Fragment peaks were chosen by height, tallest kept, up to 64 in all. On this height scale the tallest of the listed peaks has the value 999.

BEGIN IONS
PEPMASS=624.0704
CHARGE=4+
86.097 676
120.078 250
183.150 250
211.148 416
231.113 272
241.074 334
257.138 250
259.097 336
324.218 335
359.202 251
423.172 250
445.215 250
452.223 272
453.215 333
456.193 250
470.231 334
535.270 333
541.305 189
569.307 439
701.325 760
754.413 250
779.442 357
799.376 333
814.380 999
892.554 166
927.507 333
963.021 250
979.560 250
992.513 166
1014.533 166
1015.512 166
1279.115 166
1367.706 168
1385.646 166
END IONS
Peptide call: QGLNGVPILSEEELSLLDEFYK (strong, 90%)
Monoisotopic mass: 2492.2686 Da
Mass error: -6.5 ppm
Explained intensity: 36%
Bond coverage: 6 of 21
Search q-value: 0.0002
Taxon: Homo sapiens
Order not shown by the fragments: Q1-G5, P7-I8, L9-S10, E11-L14, S15-L17, D18-K22
Ion assignments: {"immonium L/I": 86.097, "immonium F": 120.078, "b5-H2O": 452.223, "b5-NH3": 453.215, "b5": 470.231, "b6": 569.307, "y5": 701.325, "b8": 779.442, "b10": 979.560, "y8": 1014.533}

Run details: Sampled organism(s): Homo sapiens. The protease here was trypsin. Mass spectrometer: TripleTOF 5600.